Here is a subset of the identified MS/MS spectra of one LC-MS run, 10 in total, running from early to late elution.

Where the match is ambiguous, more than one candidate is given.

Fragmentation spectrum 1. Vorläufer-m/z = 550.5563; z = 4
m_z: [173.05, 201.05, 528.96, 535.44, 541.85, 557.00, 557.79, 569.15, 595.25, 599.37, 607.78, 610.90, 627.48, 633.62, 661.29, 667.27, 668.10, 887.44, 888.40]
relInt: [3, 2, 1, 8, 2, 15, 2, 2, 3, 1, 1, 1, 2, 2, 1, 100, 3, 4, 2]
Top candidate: SITDQGEKIDPKQKELLEK
Probability: 90%
Chemical formula: C95H163N25O34
Calculated monoisotopic mass: 2198.1794 Da
Error: +7.6 ppm
Residues whose order the peaks leave open: S1-I2, T3-D4, Q5-D10, P11-K12, Q13-K19
Peak assignments:
a2	173.05
b2	201.05
b10-H2O++	535.44
y9++	557.00
y15+++	595.25
y17+++	667.27
y7	887.44
y7 M+1	888.40

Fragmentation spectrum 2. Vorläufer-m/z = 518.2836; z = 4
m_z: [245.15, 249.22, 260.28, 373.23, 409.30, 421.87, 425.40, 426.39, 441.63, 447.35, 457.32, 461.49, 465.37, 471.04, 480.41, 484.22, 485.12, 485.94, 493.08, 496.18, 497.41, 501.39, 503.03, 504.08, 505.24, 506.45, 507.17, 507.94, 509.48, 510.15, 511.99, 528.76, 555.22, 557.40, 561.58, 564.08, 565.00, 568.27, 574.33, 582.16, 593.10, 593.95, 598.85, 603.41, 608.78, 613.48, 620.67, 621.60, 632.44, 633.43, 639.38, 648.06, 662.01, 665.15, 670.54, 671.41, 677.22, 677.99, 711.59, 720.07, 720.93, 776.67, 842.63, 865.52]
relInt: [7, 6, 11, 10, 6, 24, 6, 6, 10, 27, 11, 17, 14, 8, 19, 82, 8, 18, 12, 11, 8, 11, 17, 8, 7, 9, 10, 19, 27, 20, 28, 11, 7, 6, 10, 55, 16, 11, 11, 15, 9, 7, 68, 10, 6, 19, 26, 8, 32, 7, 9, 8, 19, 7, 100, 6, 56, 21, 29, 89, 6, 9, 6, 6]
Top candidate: YIHELKDDPNNVLPFKK
Probability: 99%
Chemical formula: C96H148N24O27
Calculated monoisotopic mass: 2069.0946 Da
Error: +5.2 ppm
Residues whose order the peaks leave open: Y1-I2, H3-D8, P9-N10, P14-K17
Peak assignments:
a2	249.22
y8++ or b12+++	480.41
y4-H2O	501.39
b8++	507.94
y9++	528.76
y15+++	598.85
b10++	613.48
y5	632.44
y5 M+1	633.43
b11++	670.54
b12++	720.07
b13++	776.67

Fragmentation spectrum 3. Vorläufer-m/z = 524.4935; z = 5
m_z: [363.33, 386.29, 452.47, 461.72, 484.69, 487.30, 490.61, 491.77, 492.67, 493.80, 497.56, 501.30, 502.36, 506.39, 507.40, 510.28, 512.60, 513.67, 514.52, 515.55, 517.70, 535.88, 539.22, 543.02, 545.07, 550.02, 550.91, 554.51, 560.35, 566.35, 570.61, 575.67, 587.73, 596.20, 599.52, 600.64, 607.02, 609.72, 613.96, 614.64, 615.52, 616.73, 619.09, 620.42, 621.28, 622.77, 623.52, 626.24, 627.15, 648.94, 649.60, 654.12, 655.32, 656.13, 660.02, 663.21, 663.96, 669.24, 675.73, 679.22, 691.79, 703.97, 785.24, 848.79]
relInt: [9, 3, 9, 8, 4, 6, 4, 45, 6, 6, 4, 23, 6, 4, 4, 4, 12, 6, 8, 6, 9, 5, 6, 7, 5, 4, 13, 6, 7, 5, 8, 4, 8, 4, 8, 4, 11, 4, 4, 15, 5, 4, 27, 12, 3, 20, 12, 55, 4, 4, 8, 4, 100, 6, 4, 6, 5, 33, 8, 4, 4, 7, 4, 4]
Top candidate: [-17.0265]-QVRKPNAYSGKGISYQDEILKLK
Probability: 99%
Chemical formula: C118H192N32O35
Calculated monoisotopic mass: 2617.4228 Da
Error: +3.2 ppm
Residues whose order the peaks leave open: Q1-S9, G12-I13, S14-Q16, D17-E18, L20-K23
Peak assignments:
y4	501.30
y4 M+1	502.36
y13+++	512.60
b9++	514.52
b16+++	587.73
b11++	607.02
y5 or y16+++	614.64
y10++	619.09
b17+++ or b12-H2O++	626.24
b18+++	669.24

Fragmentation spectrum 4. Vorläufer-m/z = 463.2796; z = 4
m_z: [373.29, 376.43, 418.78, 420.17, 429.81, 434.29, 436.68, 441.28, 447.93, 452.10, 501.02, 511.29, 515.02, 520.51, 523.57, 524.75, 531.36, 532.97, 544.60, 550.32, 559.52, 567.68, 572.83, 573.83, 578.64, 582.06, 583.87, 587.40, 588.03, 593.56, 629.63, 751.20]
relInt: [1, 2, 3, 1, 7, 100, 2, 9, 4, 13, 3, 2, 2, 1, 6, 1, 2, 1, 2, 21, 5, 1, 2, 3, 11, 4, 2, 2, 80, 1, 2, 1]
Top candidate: TTVRFKPSKVLKDFIA
Probability: 99%
Chemical formula: C87H144N22O22
Calculated monoisotopic mass: 1849.0826 Da
Error: +3.6 ppm
Residues whose order the peaks leave open: T2-K6, P7-K9, V10-I15
Peak assignments:
b4-NH3	441.28
b9++	523.57
y10++	559.52
y15+++	583.87
b15+++	588.03

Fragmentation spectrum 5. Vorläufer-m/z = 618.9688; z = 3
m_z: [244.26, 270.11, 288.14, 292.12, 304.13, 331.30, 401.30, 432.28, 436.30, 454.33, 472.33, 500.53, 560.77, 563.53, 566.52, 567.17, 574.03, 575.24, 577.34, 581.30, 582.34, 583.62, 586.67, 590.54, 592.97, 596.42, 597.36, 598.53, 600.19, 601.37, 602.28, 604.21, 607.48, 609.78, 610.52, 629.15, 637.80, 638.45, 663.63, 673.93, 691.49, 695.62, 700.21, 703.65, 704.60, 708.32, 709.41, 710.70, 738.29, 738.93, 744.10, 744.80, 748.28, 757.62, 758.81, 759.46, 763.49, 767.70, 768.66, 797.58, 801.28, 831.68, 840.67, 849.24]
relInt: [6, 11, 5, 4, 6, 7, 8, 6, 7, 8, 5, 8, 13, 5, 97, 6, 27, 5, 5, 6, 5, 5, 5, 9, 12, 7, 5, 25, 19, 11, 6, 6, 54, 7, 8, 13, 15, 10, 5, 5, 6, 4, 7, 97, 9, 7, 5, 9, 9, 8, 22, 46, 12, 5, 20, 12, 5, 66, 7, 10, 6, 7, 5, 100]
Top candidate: GTYQMQFNHYEIVPK
Probability: 99%
Chemical formula: C85H123N21O24S
Calculated monoisotopic mass: 1853.8771 Da
Error: +4.0 ppm
Residues whose order the peaks leave open: N8-H9, Y10-V13, P14-K15
Peak assignments:
y2	244.26
b3-H2O	304.13
y8++	500.53
y13+++	566.52
y9++	574.03
b5	581.30
y14+++	600.19
y10++	637.80
y11++	703.65
y6	748.28
y12++	767.70
b13-H2O++	797.58
y13++	849.24

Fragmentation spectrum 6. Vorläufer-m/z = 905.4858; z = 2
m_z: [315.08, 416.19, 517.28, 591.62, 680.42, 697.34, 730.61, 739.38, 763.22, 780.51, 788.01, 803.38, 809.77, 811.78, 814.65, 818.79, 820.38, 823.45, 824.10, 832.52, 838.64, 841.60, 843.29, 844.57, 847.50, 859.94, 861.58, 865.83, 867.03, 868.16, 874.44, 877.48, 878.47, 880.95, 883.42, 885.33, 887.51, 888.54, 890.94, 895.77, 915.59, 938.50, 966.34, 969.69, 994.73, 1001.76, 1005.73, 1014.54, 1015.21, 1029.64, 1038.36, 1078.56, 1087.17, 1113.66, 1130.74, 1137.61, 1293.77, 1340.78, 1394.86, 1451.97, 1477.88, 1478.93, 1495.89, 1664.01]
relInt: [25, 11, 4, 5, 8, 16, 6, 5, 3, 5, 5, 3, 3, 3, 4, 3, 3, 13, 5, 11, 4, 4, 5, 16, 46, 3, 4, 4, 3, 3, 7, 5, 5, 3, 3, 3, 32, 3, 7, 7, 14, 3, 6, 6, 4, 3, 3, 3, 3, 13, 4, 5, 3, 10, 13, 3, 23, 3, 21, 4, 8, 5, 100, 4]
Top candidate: ISRLNLFANTYTTPAQ
Probability: 99%
Chemical formula: C81H128N22O25
Calculated monoisotopic mass: 1808.9421 Da
Error: +8.3 ppm
Residues whose order the peaks leave open: I1-L4, N5-L6, P14-A15
Peak assignments:
y3	315.08
y4	416.19
y5	517.28
b6	697.34
b15++	832.52
b7	844.57
y8-H2O	877.48
y8-NH3	878.47
b8	915.59
b9	1029.64
y10 or b10-NH3	1113.66
b10	1130.74
b11	1293.77
y12	1340.78
b12	1394.86
b13-H2O	1477.88
b13	1495.89
b15	1664.01

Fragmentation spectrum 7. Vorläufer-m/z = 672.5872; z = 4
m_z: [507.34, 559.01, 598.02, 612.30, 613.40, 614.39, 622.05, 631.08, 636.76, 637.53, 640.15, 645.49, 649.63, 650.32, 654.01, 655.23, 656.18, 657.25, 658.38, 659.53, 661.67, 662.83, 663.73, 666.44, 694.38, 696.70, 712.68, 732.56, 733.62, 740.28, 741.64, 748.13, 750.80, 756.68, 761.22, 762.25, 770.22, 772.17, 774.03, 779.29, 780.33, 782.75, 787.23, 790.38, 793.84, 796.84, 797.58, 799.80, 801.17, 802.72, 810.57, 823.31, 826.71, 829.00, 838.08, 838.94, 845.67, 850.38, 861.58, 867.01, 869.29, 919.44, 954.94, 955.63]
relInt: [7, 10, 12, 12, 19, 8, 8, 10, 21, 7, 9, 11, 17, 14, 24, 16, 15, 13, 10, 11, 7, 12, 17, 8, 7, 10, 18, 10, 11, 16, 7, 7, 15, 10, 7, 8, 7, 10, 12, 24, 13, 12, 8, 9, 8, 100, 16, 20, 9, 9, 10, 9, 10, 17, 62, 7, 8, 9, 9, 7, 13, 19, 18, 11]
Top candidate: IKNDYYHQSVSPLEYALNNFSGK
Probability: 90%
Chemical formula: C122H179N31O38
Calculated monoisotopic mass: 2686.3027 Da
Error: +6.3 ppm
Residues whose order the peaks leave open: I1-S9, V10-E14, N18-K23
Peak assignments:
y9++	507.34
y6	666.44
y14++	770.22
y7 or b6-H2O	779.29
b14++	838.08
y8	850.38
b15++	919.44
b16++	954.94

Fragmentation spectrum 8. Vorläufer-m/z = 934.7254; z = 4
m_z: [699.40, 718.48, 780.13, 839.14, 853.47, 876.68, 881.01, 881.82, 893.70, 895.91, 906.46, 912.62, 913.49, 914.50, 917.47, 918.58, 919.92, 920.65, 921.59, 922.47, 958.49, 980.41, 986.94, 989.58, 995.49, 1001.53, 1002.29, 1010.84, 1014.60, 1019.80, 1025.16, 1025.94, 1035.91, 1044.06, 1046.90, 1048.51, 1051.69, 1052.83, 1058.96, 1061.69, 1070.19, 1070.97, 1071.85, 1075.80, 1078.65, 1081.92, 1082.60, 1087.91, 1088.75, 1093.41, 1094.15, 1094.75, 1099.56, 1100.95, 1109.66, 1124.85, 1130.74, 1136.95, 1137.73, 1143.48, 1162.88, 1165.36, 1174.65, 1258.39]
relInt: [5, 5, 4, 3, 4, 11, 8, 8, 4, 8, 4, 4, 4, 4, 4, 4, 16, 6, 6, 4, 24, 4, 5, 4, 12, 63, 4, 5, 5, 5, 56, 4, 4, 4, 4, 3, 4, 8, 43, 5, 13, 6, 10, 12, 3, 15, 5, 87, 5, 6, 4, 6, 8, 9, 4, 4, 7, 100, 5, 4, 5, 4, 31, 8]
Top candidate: SQIFSTAEDNQTEVTISVVQGERQLAADNKMLGR
Probability: 98%
Chemical formula: C156H259N47O57S
Calculated monoisotopic mass: 3734.8534 Da
Error: +5.1 ppm
Residues whose order the peaks leave open: S1-Q2, F4-S5, T6-A7, E8-D9, T12-R34
Peak assignments:
y24+++	881.82
y25+++	919.92
y9-NH3 or y26+++	958.49
y27+++	1001.53
y28+++ or b19++	1025.16
y29+++	1058.96
y30+++ or b30+++	1087.91
y31+++	1136.95
y32+++	1174.65
y23++	1258.39

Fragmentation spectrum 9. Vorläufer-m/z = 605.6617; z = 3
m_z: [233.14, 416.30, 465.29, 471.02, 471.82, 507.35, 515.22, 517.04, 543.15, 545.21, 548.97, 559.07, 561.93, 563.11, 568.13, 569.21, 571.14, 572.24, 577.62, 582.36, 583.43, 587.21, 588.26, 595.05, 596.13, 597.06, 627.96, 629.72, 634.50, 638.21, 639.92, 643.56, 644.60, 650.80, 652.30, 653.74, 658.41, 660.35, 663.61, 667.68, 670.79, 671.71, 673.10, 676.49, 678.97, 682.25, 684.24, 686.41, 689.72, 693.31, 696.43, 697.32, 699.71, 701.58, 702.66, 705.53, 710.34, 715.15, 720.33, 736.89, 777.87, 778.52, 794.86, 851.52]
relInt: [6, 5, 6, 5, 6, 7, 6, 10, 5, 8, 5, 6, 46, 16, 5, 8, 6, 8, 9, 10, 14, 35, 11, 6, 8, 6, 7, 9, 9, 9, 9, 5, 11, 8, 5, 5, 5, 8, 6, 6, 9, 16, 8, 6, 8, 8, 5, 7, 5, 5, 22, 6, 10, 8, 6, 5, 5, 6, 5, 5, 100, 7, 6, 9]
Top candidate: LFYIDYKDIEVLQR
Probability: 99%
Chemical formula: C86H131N19O24
Calculated monoisotopic mass: 1813.9614 Da
Error: +1.0 ppm
Residues whose order the peaks leave open: Y6-I9, L12-R14
Peak assignments:
a2	233.14
y3	416.30
y4	515.22
y9++	582.36
y10++	639.92
y5	644.60
b10++	650.80
b5	652.30
y11++	696.43
y12++	777.87
y13++	851.52

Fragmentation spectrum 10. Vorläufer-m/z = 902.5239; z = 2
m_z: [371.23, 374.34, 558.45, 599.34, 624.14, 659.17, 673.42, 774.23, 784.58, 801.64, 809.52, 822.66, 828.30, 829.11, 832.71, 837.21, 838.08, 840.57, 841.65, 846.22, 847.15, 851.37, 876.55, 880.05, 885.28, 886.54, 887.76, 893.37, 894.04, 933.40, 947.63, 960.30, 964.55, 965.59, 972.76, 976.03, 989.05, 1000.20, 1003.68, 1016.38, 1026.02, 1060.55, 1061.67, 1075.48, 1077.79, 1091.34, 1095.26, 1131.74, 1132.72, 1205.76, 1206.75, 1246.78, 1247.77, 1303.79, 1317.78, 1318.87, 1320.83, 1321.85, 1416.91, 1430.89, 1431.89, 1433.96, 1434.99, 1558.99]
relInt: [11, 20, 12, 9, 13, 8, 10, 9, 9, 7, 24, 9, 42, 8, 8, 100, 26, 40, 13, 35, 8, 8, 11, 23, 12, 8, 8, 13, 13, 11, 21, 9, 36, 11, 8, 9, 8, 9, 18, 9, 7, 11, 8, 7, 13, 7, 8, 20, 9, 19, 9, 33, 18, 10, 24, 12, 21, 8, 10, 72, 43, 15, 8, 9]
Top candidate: SVAIIDKIYQDAIKNI
Probability: 99%
Chemical formula: C82H138N20O25
Calculated monoisotopic mass: 1803.0142 Da
Error: +10.6 ppm
Residues whose order the peaks leave open: S1-V2
Peak assignments:
b4	371.23
y3	374.34
y5	558.45
b6	599.34
b11++	624.14
y6	673.42
y13++	774.23
y7-NH3	784.58
y7	801.64
y14++	809.52
b8-H2O	822.66
b15++	837.21
b8	840.57
b8 M+1	841.65
y8	964.55
y8 M+1	965.59
b9	1003.68
y9	1077.79
b10	1131.74
b10 M+1	1132.72
y10	1205.76
y10 M+1	1206.75
b11	1246.78
b11 M+1	1247.77
y11-NH3	1303.79
b12	1317.78
b12 M+1	1318.87
y11	1320.83
y11 M+1	1321.85
y12-NH3	1416.91
b13	1430.89
b13 M+1	1431.89
y12	1433.96
y12 M+1	1434.99
b14	1558.99

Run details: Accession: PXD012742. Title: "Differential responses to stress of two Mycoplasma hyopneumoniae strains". Species in the dataset: Mesomycoplasma hyopneumoniae J and Mesomycoplasma hyopneumoniae 7448. The study compares proteome responses to heat and oxidative stress between a pathogenic (7448) and a non-pathogenic (J) strain of Mycoplasma hyopneumoniae. Cultures of each strain were grown under control or stress conditions, with biological replicates each analysed twice by LC-MS/MS. Enzymatic digestion was performed using trypsin. Run on LTQ Orbitrap Elite, fragmented with CID. MS2 resolution: low (0.5 m/z tolerance).